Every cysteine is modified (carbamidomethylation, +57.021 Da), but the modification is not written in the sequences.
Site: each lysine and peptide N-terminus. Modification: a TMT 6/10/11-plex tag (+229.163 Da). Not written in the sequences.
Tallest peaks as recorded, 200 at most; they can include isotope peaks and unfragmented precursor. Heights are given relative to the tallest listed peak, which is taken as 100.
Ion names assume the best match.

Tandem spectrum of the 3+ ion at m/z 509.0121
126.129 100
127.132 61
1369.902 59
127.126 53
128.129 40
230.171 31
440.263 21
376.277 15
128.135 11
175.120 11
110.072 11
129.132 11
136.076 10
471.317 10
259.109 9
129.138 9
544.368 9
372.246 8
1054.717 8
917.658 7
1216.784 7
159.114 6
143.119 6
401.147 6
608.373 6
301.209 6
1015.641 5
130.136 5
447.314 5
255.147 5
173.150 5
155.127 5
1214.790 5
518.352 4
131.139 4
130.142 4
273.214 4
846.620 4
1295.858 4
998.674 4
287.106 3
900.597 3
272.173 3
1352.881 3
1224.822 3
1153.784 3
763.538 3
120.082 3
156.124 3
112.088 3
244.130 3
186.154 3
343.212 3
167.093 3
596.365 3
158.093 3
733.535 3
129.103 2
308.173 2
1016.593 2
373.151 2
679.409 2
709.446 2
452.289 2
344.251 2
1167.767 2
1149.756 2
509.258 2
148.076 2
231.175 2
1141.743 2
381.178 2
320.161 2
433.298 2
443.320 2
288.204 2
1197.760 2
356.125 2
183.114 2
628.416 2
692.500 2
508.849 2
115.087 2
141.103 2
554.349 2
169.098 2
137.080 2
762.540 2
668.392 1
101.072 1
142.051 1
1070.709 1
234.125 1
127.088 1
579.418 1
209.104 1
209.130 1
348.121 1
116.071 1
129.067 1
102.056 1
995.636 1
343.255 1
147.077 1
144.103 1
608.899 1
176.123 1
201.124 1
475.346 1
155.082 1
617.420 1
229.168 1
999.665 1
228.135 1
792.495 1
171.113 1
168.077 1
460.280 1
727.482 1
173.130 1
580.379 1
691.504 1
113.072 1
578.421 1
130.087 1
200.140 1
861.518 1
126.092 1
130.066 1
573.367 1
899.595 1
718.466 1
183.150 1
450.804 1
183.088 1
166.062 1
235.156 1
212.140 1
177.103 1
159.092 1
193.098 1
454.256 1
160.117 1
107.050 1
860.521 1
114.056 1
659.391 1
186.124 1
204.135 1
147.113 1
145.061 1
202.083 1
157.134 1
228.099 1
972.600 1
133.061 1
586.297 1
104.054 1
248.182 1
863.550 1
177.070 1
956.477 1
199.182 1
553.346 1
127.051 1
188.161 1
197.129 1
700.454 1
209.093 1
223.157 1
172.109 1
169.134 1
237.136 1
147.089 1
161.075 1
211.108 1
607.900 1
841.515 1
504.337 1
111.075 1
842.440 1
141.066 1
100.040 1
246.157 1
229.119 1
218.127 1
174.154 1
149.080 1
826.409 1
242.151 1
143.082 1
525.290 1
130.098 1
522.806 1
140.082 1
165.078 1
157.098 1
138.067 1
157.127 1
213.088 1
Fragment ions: y1 at 376.277; y2 at 733.535; y3 at 846.620; y4 at 917.658; y5 at 1054.717; y6 at 1153.784; y7 at 1224.822; b1 at 301.209; b2 at 372.246; b3 at 471.317; b4 at 608.373; b5 at 679.409; b6 at 792.495; b7 at 1149.756; a1 at 273.214; a2 at 344.251; a3 at 443.320; a4 at 580.379; int(AVH) at 308.173; immonium H at 110.072; whole tag at 230.171; tag reporter at 126.129; tag reporter at 127.126; tag reporter at 127.132; tag reporter at 128.129; tag reporter at 128.135; tag reporter at 129.132; tag reporter at 129.138; tag reporter at 130.136; tag reporter at 130.142; tag reporter at 131.139; immonium H+i at 111.075; whole tag+i at 231.175
Proposed peptides:
  AAVHALKK - 99%
Modified residues: only the fixed ones
Chemical formula: C62[13C]12H128N15[15N]3O15
Theoretical neutral mass: 1524.0120 Da
Mass error: +1.6 ppm
Bond coverage: 7 of 7
Protein: Dihydrolipoyllysine-residue succinyltransferase component of 2-oxoglutarate dehydrogenase complex (sucB, P52993)
Location: 252-259
Taxon: Cupriavidus necator

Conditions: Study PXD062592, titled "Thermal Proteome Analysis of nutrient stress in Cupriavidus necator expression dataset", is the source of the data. The sample analysed here came from Cupriavidus necator H16. Sample conditions: strain: H16; material: cells. The enzyme used for digestion was trypsin. The instrument used was Q Exactive. Note that fragments of known charge are reported as if singly charged.